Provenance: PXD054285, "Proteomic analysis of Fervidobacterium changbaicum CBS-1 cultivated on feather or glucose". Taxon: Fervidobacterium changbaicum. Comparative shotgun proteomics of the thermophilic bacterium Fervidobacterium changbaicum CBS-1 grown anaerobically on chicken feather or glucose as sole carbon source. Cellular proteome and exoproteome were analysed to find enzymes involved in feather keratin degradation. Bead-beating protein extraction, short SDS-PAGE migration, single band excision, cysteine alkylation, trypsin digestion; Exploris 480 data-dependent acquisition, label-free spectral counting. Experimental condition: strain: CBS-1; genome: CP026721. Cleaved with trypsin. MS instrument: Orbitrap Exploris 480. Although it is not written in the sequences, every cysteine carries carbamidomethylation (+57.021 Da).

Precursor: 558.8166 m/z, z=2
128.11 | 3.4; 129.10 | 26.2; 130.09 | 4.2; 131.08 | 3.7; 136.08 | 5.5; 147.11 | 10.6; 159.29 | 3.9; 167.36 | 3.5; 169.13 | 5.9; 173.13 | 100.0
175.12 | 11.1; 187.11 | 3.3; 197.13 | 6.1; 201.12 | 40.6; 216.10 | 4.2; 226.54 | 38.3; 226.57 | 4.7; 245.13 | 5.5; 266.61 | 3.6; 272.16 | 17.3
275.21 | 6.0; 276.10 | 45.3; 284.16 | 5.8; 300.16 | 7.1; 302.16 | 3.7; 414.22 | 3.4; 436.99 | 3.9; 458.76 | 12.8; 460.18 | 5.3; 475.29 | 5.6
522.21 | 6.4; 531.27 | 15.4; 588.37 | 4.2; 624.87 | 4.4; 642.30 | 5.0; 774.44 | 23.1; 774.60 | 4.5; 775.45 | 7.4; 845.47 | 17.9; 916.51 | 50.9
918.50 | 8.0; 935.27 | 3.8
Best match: SIAAGEIAEKK (99%)
Formula: C48H85N13O17; Calculated mass: 1115.6186 Da; Precursor mass error: +0.0 ppm; Share of listed intensity explained: 59%; Bonds covered: 7 of 10; Protein match: Branched-chain amino acid ABC transporter substrate-binding protein (CBS1_05025, A0ABX5QS27); Taxon: Fervidobacterium changbaicum; Neutral mass: 1115.619 Da; Peptide ends: one end was not made by the enzyme; Order not fixed by the main ion series: S1-I2, G5-E6, A8-E9
Peak assignments:
128.11 | 3.4 (unknown); 129.10 | 26.2 (y_1-H2O+); 130.09 | 4.2 (y_1-NH3+); 131.08 | 3.7 (unknown); 136.08 | 5.5 (unknown); 147.11 | 10.6 (y_1+); 159.29 | 3.9 (unknown); 167.36 | 3.5 (unknown); 169.13 | 5.9 (unknown); 173.13 | 100.0 (a_2+)
175.12 | 11.1 (unknown); 187.11 | 3.3 (unknown); 197.13 | 6.1 (unknown); 201.12 | 40.6 (b_2+); 216.10 | 4.2 (unknown); 226.54 | 38.3 (unknown); 226.57 | 4.7 (unknown); 245.13 | 5.5 (unknown); 266.61 | 3.6 (unknown); 272.16 | 17.3 (b_3+)
275.21 | 6.0 (y_2+); 276.10 | 45.3 (unknown); 284.16 | 5.8 (unknown); 300.16 | 7.1 (internal GEI); 302.16 | 3.7 (unknown); 414.22 | 3.4 (unknown); 436.99 | 3.9 (unknown); 458.76 | 12.8 (y_9++); 460.18 | 5.3 (unknown); 475.29 | 5.6 (y_4+)
522.21 | 6.4 (unknown); 531.27 | 15.4 (unknown); 588.37 | 4.2 (y_5+); 624.87 | 4.4 (unknown); 642.30 | 5.0 (unknown); 774.44 | 23.1 (y_7+); 774.60 | 4.5 (unknown); 775.45 | 7.4 (unknown); 845.47 | 17.9 (y_8+); 916.51 | 50.9 (y_9+)
918.50 | 8.0 (unknown); 935.27 | 3.8 (unknown)